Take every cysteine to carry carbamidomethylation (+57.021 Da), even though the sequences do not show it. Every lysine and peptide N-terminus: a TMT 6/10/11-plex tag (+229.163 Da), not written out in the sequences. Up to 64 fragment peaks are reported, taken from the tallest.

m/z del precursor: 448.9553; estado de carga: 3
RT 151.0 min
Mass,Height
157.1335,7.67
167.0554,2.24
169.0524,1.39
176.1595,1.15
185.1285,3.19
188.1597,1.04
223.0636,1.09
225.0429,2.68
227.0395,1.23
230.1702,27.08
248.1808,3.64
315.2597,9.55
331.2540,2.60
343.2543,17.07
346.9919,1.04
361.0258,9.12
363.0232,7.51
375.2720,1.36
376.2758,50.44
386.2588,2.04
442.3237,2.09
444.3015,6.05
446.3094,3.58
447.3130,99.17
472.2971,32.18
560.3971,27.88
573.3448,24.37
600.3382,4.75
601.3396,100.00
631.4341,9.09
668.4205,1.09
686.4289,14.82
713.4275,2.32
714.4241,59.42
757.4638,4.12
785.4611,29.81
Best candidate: IEELAIAK
Probability: 60%
Also possible: IEELALAK, probability 35%
The I/L forms fit the peaks equally well.
Precursor neutral mass: 1343.844 Da
Fragment assignments (best match):
y1: 376.2758
y2: 447.3130
y3: 560.3971
y4: 631.4341
b1: 343.2543
b2: 472.2971
b3: 601.3396
b4: 714.4241
b5: 785.4611
a1: 315.2597
a2: 444.3015
a3: 573.3448
a4: 686.4289
a5: 757.4638
internal LA-CO: 157.1335
internal LA: 185.1285
whole tag: 230.1702

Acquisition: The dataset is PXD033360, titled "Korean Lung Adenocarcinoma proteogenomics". The sample originates from Homo sapiens. Sample conditions: material: lung tissue; clinical group: never-smoker lung adenocarcinoma without EGFR or ALK alteration; extract: tryptic peptides, high-pH reversed-phase fraction, global proteome; fraction: 2. Proteolytic enzyme: trypsin. Instrument used: Q Exactive. Fragmentation used: HCD.